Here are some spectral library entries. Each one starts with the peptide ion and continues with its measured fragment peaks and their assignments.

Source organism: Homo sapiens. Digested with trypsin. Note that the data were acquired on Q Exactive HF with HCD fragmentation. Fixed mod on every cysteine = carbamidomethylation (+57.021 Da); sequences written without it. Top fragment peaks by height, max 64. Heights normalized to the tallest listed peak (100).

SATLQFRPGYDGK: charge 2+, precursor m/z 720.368
```text
108.723/42
113.605/32
120.081/39 (immonium F)
120.531/40
129.102/41 (y1-H2O)
131.081/37 (a2)
159.076/66 (b2)
169.097/41
175.119/56
188.037/47
204.134/100 (y2)
232.944/38
242.114/50 (b3-H2O)
260.124/96 (b3)
366.356/41
516.291/51
636.298/76 (y6)
723.385/70
812.461/70
841.957/44
939.464/45 (y8)
1067.536/54 (y9)
1236.574/55
```
Match probability: 0.99